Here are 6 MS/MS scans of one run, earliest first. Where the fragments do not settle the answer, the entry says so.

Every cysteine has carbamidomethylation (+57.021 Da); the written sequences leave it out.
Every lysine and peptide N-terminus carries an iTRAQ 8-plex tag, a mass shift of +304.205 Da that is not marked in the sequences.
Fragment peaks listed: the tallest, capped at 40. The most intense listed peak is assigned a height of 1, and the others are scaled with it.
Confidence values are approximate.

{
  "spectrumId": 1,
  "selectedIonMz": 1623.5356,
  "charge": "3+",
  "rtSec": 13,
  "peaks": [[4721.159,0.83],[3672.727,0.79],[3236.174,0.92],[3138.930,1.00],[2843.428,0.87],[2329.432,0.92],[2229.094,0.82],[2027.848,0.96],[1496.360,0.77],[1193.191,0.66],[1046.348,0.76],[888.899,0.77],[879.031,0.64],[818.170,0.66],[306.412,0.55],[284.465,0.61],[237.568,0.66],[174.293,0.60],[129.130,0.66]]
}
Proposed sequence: M[+15.9949]DWQPDEQGLQQVLQLLKDSQSPNTATQRIVQDK selected as M+2 (prob. 50%) or RNTFQAVLASSDSSSYAIFLYPEDGLQFHTTFSKK (prob. 10%) or MDWQP[+15.9949]DEQGLQQVLQLLKDSQSPNTATQRIVQDK selected as M+2 (prob. 5%)
Explained peaks under the best match: 1496.360 = y21^2+

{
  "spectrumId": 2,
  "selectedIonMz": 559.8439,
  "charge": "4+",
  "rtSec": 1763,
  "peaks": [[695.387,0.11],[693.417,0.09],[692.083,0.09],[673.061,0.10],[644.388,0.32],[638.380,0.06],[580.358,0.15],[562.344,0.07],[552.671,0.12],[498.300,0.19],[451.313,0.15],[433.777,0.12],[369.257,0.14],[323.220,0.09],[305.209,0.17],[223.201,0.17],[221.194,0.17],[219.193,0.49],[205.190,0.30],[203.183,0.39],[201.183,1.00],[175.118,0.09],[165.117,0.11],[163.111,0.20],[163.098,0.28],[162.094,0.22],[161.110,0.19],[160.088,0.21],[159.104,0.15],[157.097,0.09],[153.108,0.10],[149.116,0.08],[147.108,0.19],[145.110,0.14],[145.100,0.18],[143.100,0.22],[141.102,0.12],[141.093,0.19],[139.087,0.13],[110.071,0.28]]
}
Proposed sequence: KEEIKDEK selected as M+1 (prob. 90%)
Cleavages seen: 6 of 7
Explained peaks: 305.209 = whole tag, 369.257 = b1^2+, 433.777 = b2^2+, 451.313 = y1, 498.300 = b3^2+, 552.671 = b6^3+, 562.344 = y2-H2O, 580.358 = y2, 695.387 = y3

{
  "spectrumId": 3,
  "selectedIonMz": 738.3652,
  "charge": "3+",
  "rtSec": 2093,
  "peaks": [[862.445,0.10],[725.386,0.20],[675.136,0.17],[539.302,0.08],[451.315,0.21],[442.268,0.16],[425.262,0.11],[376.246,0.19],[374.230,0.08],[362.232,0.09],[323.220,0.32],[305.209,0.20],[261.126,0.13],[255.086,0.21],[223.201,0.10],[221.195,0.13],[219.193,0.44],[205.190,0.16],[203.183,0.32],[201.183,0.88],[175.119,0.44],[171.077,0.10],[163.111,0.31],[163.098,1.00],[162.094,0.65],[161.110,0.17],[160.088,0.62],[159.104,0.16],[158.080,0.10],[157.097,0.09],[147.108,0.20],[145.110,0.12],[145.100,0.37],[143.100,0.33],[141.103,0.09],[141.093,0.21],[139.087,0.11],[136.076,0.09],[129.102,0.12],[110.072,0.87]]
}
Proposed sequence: HVEM[+15.9949]TSLCAHWQVHR selected as M+2 (prob. 80%)
Explained peaks: 110.072 = imm. H, 175.119 = y1, 442.268 = b1, 539.302 = y4, 725.386 = y5, 862.445 = y6

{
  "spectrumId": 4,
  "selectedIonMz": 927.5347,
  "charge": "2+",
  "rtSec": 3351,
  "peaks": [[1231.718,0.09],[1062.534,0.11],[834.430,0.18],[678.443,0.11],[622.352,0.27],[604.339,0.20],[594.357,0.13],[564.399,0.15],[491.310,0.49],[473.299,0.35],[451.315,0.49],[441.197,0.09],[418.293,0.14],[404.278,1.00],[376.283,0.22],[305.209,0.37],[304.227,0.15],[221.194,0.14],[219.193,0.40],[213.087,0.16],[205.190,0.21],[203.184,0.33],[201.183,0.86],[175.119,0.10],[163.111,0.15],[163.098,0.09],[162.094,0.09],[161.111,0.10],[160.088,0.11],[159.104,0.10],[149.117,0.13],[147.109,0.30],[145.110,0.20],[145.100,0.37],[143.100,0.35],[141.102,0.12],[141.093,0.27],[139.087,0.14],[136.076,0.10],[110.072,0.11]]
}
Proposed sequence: VSMPDVELNLK selected as M+1 (prob. 99%)
Cleavages seen: 8 of 10
Explained peaks: 305.209 = whole tag, 376.283 = a1, 404.278 = b1, 441.197 = internal-PDVE, 451.315 = y1, 473.299 = b2-H2O, 491.310 = b2, 564.399 = y2, 594.357 = a3, 604.339 = b3-H2O, 622.352 = b3, 678.443 = y3, 834.430 = b5, 1062.534 = b7, 1231.718 = y8

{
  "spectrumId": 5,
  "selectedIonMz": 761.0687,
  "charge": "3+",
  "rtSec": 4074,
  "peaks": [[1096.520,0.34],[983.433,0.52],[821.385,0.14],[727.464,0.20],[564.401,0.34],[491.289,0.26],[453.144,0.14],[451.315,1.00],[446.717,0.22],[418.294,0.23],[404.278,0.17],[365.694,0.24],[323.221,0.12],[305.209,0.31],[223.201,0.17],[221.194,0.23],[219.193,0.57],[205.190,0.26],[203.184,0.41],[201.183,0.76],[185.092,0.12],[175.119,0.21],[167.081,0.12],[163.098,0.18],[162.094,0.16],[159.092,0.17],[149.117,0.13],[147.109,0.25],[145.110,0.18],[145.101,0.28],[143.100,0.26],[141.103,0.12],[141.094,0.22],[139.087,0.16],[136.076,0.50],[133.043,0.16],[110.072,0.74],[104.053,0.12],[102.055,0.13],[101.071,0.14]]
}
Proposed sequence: WTCCALLAGSEYLK selected as M+1 (prob. 90%)
Cleavages seen: 6 of 13
Explained peaks: 102.055 = imm. E, 133.043 = imm. C(cam), 136.076 = imm. Y, 159.092 = imm. W, 305.209 = whole tag, 451.315 = y1, 491.289 = b1, 564.401 = y2, 727.464 = y3, 983.433 = b5, 1096.520 = b6

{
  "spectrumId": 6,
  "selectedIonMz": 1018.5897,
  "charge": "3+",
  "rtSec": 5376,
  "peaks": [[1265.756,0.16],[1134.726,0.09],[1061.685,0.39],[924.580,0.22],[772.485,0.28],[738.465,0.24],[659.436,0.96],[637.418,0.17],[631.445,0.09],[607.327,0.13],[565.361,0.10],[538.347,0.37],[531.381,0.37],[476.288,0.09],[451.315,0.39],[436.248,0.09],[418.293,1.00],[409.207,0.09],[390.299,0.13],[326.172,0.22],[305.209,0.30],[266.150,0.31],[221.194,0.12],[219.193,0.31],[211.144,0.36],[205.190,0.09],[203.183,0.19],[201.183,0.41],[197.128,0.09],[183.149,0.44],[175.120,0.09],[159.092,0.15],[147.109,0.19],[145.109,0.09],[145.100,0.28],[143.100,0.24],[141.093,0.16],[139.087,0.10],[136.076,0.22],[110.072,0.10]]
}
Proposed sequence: LLQPPAPIMPLDTNWPLLTVSK selected as M+1 (prob. 50%) or LLQPPAPIMPLDTN[+0.9840]WPLLTVSK (prob. 45%)
Deamidation and a 13C precursor both add about 1 Da.
Explained peaks under the best match: 159.092 = imm. W, 183.149 = internal-PI-CO, 211.144 = internal-PI, 266.150 = internal-PPA, 326.172 = internal-PLD, 390.299 = a1, 418.293 = b1, 451.315 = y1, 476.288 = internal-PPAPI, 531.381 = b2, 538.347 = y2, 607.327 = internal-PPAPIM, 631.445 = a3, 637.418 = y3, 659.436 = b3, 738.465 = y4, 924.580 = b6, 1061.685 = y7, 1134.726 = b8, 1265.756 = b9

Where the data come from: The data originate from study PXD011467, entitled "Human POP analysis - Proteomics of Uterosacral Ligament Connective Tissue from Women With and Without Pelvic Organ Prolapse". The sample under study is from Homo sapiens. Experimental condition: material: uterosacral ligament connective tissue. The peptides come from proteins digested with trypsin. Instrument: Q Exactive.